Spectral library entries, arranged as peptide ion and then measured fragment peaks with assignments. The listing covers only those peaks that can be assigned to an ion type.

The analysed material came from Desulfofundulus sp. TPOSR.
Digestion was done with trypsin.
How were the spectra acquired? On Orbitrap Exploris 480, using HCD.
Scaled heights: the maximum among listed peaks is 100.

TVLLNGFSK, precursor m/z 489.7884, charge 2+
120.081 53 Imm-F
129.103 31 y1-H2O
173.129 100 a2
201.125 35 b2
234.147 6 y2
314.210 6 b3
438.238 13 y4
535.257 4 y5-NH3
552.281 22 y5
665.366 27 y6
761.421 6 y7-NH3
778.449 69 y7
Match confidence: 0.99

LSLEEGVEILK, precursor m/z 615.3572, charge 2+
129.103 14 y1-H2O
130.087 6 y1-NH3
147.113 16 y1
173.129 56 a2
183.114 8 b2-H2O
201.124 55 b2
243.135 28 int LE
259.095 5 int EE
260.198 20 y2
286.143 8 int EGV
296.198 32 b3-H2O
330.169 10 int SLE
373.285 11 y3
399.227 7 int GVEI
415.188 7 int EEGV
502.327 20 y4
606.346 5 parent-H2O 2+
658.417 61 y6
769.451 14 y7-H2O
787.460 89 y7
857.425 8 b8
898.492 20 y8-H2O
916.504 100 y8
1029.588 61 y9
1098.601 7 y10-H2O
1116.622 69 y10
Match confidence: 0.99

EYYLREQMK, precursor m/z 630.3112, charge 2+
101.071 7 Imm-Q
102.055 12 a1
104.054 24 Imm-M
129.103 54 y1-H2O
130.087 33 y1-NH3
136.076 61 Imm-Y
147.114 51 y1
265.119 94 a2
275.104 7 b2-H2O
278.154 26 y2
293.114 30 b2
389.185 10 y3-NH3
438.168 11 b3-H2O
475.743 6 y7-NH3 2+
484.259 28 y7 2+
565.787 50 y8 2+
621.306 100 parent-H2O 2+
673.354 7 y5-H2O
674.335 12 y5-NH3
691.356 17 y5
725.365 12 b5
786.426 11 y6-H2O
787.423 11 y6-NH3
804.440 33 y6
854.414 17 b6
949.503 9 y7-H2O
950.483 19 y7-NH3
954.474 15 a7
964.447 18 b7-H2O
967.506 92 y7
982.467 41 b7
1085.516 22 a8
1095.500 16 b8-H2O
1096.474 7 b8-NH3
1113.506 34 b8
Match confidence: 0.99

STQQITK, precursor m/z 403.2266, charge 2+
101.071 28 Imm-Q
129.103 30 y1-H2O
130.087 20 y1-NH3
147.113 40 y1
161.093 79 a2
171.077 20 b2-H2O
189.088 49 b2
230.148 11 y2-H2O
248.161 57 y2
257.125 19 int QQ
299.137 8 b3-H2O
300.180 16 y5-H2O 2+
358.174 7 int TQQ
359.709 13 y6 2+
361.246 27 y3
370.210 10 int QQI
394.219 32 parent-H2O 2+
427.194 8 b4-H2O
445.205 7 b4
472.280 24 y4-NH3
489.305 39 y4
599.354 32 y5-H2O
600.338 84 y5-NH3
617.363 100 y5
718.412 22 y6
Match confidence: 0.99